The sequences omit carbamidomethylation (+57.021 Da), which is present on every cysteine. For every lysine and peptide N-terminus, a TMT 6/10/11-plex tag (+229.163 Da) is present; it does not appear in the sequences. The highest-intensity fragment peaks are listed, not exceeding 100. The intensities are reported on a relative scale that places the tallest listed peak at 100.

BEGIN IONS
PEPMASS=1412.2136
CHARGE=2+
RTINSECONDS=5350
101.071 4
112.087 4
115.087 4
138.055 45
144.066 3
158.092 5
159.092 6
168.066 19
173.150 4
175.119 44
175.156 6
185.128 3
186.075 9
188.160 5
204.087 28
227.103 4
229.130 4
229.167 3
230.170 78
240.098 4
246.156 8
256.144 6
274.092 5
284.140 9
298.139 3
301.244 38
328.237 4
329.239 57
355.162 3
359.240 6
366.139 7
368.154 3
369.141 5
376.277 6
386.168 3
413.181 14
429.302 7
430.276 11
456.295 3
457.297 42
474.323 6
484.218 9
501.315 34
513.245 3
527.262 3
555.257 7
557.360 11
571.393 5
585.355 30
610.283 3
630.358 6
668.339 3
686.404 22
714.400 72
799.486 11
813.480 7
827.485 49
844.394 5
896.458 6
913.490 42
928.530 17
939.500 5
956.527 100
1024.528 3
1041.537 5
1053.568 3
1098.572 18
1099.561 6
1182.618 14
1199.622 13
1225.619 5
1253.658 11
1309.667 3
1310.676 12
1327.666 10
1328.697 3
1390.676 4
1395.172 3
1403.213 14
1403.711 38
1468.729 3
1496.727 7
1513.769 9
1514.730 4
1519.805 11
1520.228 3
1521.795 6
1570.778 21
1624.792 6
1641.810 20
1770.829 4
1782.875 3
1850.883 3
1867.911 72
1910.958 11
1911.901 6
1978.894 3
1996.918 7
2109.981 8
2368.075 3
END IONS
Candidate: VQQELEPEAGWQTGQPWEAALAR (0.99)
Molecular formula: C123[13C]4H192N33[15N]O39
Precursor error: -2.3 ppm
Explained intensity: 79%
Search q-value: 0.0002
Peak identities: immonium Q (101.071), immonium R-17 (112.087), y1-17 (158.092), immonium W (159.092), y1 (175.119), internal AL (185.128), internal EP (227.103), y2-17 (229.130), whole tag (230.170), y2 (246.156), internal PW-28 (256.144), internal PW (284.140), internal PEA (298.139), a1 (301.244), b1 (329.239), internal PEAG (355.162), y3 (359.240), internal QQE-18 (368.154), internal QQE (386.168), internal PWE (413.181), a2 (429.302), y4 (430.276), b2 (457.297), internal PWEA (484.218), y5 (501.315), internal PWEAA (555.257), a3 (557.360), b3 (585.355), y6 (630.358), internal PWEAAL (668.339), a4 (686.404), b4 (714.400), a5 (799.486), b5 (827.485), y8-17 (896.458), y8 (913.490), a6 (928.530), b6-17 (939.500), b6 (956.527), y9-17 (1024.528), y9 (1041.537), b7 (1053.568), y10 (1098.572), b8 (1182.618), y11 (1199.622), b9 (1253.658), y12-18 (1309.667), b10 (1310.676), y12 (1327.666), precursor-18(2+) (1403.213), precursor-17(2+) (1403.711), y13-17 (1496.727), y13 (1513.769), y14 (1570.778), y15 (1641.810), b14 (1782.875), y17-17 (1850.883), y17 (1867.911), b15 (1910.958)

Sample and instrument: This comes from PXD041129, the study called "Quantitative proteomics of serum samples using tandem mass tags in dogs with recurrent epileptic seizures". The sample originates from Canis lupus. Sample conditions: material: serum. Protease for the digest: trypsin. MS/MS acquired on Q Exactive.